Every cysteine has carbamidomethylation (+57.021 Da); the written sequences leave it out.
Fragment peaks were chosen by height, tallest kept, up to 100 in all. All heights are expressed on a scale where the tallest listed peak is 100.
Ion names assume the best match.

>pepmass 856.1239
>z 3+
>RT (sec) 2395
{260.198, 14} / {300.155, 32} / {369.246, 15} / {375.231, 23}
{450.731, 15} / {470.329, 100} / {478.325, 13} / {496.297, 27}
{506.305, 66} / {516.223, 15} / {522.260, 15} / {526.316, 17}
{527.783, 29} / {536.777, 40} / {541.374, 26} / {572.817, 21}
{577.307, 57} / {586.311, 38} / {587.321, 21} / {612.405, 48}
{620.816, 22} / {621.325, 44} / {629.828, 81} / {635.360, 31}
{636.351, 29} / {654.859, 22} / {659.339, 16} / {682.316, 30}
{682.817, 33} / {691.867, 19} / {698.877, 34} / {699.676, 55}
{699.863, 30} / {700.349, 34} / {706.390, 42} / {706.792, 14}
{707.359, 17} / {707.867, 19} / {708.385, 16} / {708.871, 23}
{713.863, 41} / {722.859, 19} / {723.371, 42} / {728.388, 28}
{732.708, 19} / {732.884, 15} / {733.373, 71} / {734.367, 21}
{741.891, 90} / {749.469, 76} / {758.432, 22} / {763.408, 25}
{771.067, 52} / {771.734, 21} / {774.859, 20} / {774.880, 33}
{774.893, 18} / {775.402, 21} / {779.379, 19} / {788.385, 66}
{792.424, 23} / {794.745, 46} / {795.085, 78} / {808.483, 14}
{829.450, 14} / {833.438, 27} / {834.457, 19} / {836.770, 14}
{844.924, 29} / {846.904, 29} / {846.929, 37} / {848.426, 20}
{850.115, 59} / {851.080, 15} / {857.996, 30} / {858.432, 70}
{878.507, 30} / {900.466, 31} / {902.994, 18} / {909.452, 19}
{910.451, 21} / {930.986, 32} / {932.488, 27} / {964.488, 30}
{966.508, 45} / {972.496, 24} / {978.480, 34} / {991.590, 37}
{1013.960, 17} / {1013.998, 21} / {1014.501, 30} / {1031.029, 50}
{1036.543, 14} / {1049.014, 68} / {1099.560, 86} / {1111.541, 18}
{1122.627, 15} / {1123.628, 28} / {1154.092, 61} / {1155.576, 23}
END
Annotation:
y2 260.198
b4 369.246
y7^2 375.231
b9^2 450.731
y4 470.329
y9^2 496.297
b5 506.305
b11^2 536.777
y5 541.374
b12-H2O^2 577.307
b12^2 586.311
y6 612.405
b13-H2O^2 620.816
b13^2 629.828
b6 635.360
y11^2 654.859
b7 706.390
b14-H2O^2 713.863
b14^2 722.859
y7 749.469
b8 763.408
y21^3 771.067
b15-H2O^2 779.379
b15^2 788.385
y22^3 794.745
y22^3+i 795.085
b16^2 844.924
parent-H2O^3 850.115
y8 878.507
b9 900.466
b17^2 909.452
y17^2 930.986
y18^2 966.508
y9 991.590
y19^2 1031.029
b20^2 1049.014
y20^2 1099.560
y10 1122.627
b22^2 1154.092
Proposed sequence: AIAIHEAGHATVSWMLEHAAPLIK
Probability: 0.99
Alternative assignments: n/a
Precursor error: -1.1 ppm; Bond coverage: 19 of 23; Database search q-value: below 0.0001; Observed mass: 2565.350 Da; Residues the ladder does not order: A1-I2, A10-T11, P21-L22, I23-K24

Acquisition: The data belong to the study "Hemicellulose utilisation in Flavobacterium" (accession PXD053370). The sample was sourced from Flavobacterium sp. F52. The sample: strain: DSM2064 (UW101); material: whole cells; medium: minimal A medium with glucose. The protein sample was treated with trypsin for digestion. MS used: Orbitrap Fusion.